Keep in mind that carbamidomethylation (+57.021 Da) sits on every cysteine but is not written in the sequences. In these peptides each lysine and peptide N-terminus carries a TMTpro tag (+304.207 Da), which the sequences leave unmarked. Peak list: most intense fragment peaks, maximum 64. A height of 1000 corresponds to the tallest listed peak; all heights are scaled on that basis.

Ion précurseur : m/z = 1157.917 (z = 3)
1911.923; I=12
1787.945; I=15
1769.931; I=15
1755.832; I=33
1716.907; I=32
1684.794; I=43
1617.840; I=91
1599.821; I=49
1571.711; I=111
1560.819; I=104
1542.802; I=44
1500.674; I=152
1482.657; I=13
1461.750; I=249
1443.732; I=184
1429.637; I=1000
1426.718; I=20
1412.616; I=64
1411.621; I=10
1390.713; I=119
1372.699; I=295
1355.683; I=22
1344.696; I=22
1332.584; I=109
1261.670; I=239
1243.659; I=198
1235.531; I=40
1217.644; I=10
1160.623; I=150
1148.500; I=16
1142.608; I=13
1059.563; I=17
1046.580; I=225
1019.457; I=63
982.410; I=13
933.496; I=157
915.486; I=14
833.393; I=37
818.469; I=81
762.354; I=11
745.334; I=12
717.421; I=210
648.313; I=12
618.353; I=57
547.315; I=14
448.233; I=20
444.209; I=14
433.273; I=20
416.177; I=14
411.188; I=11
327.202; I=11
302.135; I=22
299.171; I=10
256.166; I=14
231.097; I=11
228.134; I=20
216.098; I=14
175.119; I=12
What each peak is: y1 = 175.119; y3 = 448.233; y5 = 648.313; y6 = 762.354; y7 = 833.393; y9 = 1019.457; y10 = 1148.500; y11 = 1235.531; y12 = 1332.584; y13 = 1429.637; y14 = 1500.674; y15 = 1571.711; y16 = 1684.794; y17 = 1755.832; y19 = 1911.923; b1 = 433.273; b2 = 547.315; b3 = 618.353; b4 = 717.421; b5 = 818.469; b6 = 933.496; b7 = 1046.580; b8 = 1160.623; b9 = 1261.670; b10 = 1390.713; b11 = 1461.750; b12 = 1560.819; b13 = 1617.840; b14 = 1716.907; b15 = 1787.945; y6-NH3 = 745.334; y13-H2O = 1411.621; y13-NH3 = 1412.616; y14-H2O = 1482.657; b6-H2O = 915.486; b8-H2O = 1142.608; b9-H2O = 1243.659; b10-H2O = 1372.699; b11-H2O = 1443.732; b12-H2O = 1542.802; b13-H2O = 1599.821; b15-H2O = 1769.931; internal-NT = 216.098; internal-LN = 228.134; internal-TE = 231.097; internal-VGV = 256.166; internal-TEA = 302.135; internal-AVGV = 327.202; internal-PPSE = 411.188; internal-NTEA = 416.177; internal-TDLN = 444.209
Proposed peptides:
* QNAVTDLNTEAVGVAIAAPPSEGEANAELCR, confident
Mods: only the fixed ones; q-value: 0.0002; Order not shown by the fragments: G23-E24, A27-E28, L29-C30

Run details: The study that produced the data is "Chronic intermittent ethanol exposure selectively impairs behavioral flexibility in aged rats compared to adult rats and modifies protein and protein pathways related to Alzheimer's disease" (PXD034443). Origin (species): Rattus norvegicus. Conditions of this sample: material: hippocampus; time: aged (70 weeks old at start); tmt mix: ethanol gavage and water gavage rats; fraction: 14. Digested with trypsin. Data were collected on Q Exactive HF.